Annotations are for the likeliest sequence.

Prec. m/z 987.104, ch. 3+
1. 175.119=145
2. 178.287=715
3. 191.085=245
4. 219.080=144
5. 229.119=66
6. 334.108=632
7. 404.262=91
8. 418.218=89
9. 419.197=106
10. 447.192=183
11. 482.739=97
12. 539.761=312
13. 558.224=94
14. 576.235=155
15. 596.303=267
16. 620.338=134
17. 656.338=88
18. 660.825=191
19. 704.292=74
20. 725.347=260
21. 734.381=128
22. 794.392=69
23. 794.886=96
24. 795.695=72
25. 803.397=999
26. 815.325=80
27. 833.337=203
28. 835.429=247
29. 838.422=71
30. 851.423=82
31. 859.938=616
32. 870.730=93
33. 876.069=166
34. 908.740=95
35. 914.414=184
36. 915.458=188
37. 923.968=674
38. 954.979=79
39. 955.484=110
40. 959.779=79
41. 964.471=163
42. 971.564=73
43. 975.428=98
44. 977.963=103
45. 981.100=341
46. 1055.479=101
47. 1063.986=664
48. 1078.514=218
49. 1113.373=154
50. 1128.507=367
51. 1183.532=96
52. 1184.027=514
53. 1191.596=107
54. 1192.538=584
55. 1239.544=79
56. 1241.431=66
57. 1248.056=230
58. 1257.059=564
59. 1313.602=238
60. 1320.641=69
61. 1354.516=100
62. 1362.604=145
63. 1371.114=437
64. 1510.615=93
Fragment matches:
  175.119 y1
  191.085 a2
  219.080 b2
  229.119 int. DL
  334.108 b3
  404.262 y3
  418.218 y7^2+
  419.197 a4
  447.192 b4
  482.739 y8^2+
  539.761 y9^2+
  558.224 b5-H2O
  576.235 b5
  596.303 y10^2+
  620.338 y5
  660.825 y11^2+
  704.292 b6
  725.347 y12^2+
  734.381 y6
  794.392 y13-H2O^2+
  794.886 y13-NH3^2+
  803.397 y13^2+
  815.325 b7-H2O
  833.337 b7
  835.429 y7
  851.423 y14-NH3^2+
  859.938 y14^2+
  876.069 y21^3+
  914.414 y22^3+
  915.458 y15-NH3^2+
  923.968 y15^2+
  964.471 y8
  981.100 precursor-H2O^3+
  1055.479 y17-NH3^2+
  1063.986 y17^2+
  1078.514 y9
  1113.373 b9
  1128.507 y18^2+
  1183.532 y19-H2O^2+
  1184.027 y19-NH3^2+
  1191.596 y10
  1192.538 y19^2+
  1241.431 b10
  1248.056 y20-H2O^2+
  1257.059 y20^2+
  1313.602 y21^2+
  1320.641 y11
  1354.516 b11
  1362.604 y22-NH3^2+
  1371.114 y22^2+
  1510.615 b12
Peptide: SMDLEQEC[+47.9847]EQLREELNETNSETKR [high]
Modifications: trioxidation on C8; Formula: C115H191N35O52S2; Share of listed intensity explained: 87%; Species: Escherichia coli

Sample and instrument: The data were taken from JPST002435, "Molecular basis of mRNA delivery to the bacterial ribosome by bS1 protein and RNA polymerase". The sample originates from Escherichia coli. Sample details: fraction: peptide SEC fraction 9. The digest was prepared with trypsin. These are HCD spectra acquired on Orbitrap Fusion Lumos.